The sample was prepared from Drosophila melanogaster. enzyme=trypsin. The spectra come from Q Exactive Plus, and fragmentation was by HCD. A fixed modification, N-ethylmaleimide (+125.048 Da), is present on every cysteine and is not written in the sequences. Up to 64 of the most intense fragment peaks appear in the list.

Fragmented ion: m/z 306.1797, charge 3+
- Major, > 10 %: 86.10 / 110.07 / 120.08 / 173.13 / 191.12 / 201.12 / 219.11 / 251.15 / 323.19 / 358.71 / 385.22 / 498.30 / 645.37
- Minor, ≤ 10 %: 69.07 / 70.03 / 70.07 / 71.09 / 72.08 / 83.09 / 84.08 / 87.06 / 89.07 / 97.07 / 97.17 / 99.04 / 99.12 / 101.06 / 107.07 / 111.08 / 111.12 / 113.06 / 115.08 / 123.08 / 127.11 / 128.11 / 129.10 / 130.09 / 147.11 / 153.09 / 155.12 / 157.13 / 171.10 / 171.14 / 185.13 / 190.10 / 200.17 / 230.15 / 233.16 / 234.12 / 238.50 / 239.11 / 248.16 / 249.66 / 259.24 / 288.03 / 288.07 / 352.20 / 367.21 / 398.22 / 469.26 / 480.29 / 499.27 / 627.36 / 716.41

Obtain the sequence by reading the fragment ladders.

Since the precursor at m/z 306.1797 has charge 3+, its neutral mass is 915.517 Da.

y series, read from the C-terminus, starting from water plus a proton (19.018):
y1 147.11: +128.09 = K
y2 248.16: +101.05 = T
y3 385.22: +137.06 = H
y4 498.30: +113.08 = L/I
y5 645.37: +147.07 = F
y6 716.41: +71.04 = A
Delta (MH+ - last y): 200.11 = tentatively L/I + S, or T + V, order unknown

What the steps support is <gap 200.11>AFLHTK; they leave the rest open. I and L are not distinguished.

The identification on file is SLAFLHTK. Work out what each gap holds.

SL accounts for the 200.11 gap (calc. 200.116).
The peptide's calculated mass is 915.518 Da.

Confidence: 99%
Peak assignments: a2 at 173.13, L/I immonium at 86.10, F immonium at 120.08, internal-AF-CO at 191.12, y4 at 498.30, internal-LH at 251.15, y5 at 645.37, internal-AF at 219.11, y6(2+) at 358.71, y3 at 385.22, H immonium at 110.07, b2 at 201.12, y5(2+) at 323.19, y2 at 248.16, K-NH3 immonium at 84.08, y4-H2O at 480.29, internal-LA-CO at 157.13, y3-H2O at 367.21, y1-H2O at 129.10, internal-HT at 239.11, internal-LHT at 352.20, internal-FLH at 398.22, internal-LA at 185.13, y1 at 147.11, internal-FLHT at 499.27, y4(2+) at 249.66, y5-H2O at 627.36, y1-NH3 at 130.09, internal-AFLH at 469.26, y2-H2O at 230.15, y6 at 716.41